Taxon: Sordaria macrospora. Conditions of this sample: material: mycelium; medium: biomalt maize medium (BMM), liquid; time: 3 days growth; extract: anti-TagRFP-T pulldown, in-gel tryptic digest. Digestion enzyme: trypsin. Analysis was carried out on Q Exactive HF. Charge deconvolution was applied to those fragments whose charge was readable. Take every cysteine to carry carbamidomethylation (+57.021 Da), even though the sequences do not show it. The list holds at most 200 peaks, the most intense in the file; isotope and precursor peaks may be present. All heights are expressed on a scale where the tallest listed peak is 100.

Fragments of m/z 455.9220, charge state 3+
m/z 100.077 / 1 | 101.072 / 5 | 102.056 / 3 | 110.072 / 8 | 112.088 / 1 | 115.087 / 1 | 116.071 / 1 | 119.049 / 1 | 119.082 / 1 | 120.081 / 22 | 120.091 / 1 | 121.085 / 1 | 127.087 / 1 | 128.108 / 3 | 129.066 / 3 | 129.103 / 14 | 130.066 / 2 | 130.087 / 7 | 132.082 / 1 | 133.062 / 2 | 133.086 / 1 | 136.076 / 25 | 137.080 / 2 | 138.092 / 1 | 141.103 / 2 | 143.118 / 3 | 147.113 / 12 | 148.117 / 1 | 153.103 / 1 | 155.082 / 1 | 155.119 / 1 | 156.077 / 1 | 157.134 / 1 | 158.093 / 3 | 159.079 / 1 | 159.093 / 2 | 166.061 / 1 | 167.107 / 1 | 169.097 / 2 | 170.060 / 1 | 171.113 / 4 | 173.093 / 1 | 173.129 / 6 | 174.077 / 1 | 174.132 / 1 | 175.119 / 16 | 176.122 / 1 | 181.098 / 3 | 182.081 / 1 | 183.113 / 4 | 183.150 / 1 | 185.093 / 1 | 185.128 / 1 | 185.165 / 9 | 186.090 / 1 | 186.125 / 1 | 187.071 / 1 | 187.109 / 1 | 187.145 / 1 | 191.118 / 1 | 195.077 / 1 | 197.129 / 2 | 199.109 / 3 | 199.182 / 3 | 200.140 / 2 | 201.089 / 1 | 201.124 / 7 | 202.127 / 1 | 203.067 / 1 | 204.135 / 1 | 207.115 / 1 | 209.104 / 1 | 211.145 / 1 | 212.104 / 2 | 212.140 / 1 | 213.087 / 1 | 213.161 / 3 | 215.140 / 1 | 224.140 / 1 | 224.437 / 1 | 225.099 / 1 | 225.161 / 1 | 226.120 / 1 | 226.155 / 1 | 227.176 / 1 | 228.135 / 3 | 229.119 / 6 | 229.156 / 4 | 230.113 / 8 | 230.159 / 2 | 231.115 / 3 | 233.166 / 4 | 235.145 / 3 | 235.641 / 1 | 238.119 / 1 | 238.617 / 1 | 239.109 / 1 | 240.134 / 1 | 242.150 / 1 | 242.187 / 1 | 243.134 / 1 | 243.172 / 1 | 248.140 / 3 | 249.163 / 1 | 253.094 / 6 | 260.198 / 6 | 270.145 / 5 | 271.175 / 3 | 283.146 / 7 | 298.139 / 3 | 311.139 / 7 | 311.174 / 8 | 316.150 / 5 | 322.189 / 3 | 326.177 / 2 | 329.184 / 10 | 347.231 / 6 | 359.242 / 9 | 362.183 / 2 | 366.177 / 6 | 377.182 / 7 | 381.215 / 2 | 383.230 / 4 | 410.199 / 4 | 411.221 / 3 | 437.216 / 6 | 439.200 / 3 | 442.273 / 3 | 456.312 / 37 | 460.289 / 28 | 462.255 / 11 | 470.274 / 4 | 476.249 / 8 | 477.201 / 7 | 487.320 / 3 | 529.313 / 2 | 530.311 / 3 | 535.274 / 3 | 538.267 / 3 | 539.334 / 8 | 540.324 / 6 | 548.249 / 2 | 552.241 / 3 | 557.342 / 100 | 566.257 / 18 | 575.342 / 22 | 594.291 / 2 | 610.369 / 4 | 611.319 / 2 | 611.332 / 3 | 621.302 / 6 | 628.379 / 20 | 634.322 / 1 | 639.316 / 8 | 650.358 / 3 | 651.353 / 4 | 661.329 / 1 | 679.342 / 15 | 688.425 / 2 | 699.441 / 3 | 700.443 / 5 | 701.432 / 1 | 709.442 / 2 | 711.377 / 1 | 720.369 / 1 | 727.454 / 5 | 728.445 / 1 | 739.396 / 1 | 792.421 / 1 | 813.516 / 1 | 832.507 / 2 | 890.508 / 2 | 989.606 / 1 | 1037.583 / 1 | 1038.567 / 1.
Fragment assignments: y5+ 557.342, y4+ 460.289, imm Y 136.076, imm F 120.081, y6+ 628.379, y1+ 175.119, b3+ 329.184, y3+ 359.242, internal TQ 230.113, b5+ 639.316, b4+ 476.249, y5-H2O+ 539.334, b3-H2O+ 311.174, internal FY-CO 283.146, b2+ 201.124, internal FY 311.139, internal TQF 377.182, a2+ 173.129, b5-H2O+ 621.302, internal APT 270.145, imm Q 101.072, y7+ 727.454, internal VA 171.113, b2-H2O+ 183.113, y6-H2O+ 610.369, internal PTAL 383.230, y2-NH3+ 271.175, internal VA-CO 143.118, y4-H2O+ 442.273, internal TQ isotope 231.115, internal QFY 439.200, internal PT 199.109, internal PT-H2O 181.098, internal QFYV 538.267, y1-NH3+ 158.093, internal AP-CO 141.103, y8+ 890.508, internal TQ-H2O 212.104, imm Y isotope 137.080, y7-H2O+ 709.442, internal AP 169.097, a5+ 611.319, internal AL-CO 157.134, imm R-NH3 112.088, imm F isotope 121.085, internal TA 173.093, y9+ 1037.583, b6-H2O+ 720.369, internal AL 185.128, a2+ isotope 174.132, internal TA-H2O 155.082, b2+ isotope 202.127, y1+ isotope 176.122
Best hit: VTQFYVAPTALR (prob. 99%)
PTMs: none; Monoisotopic mass: 1364.7452 Da; Matched intensity: 52%; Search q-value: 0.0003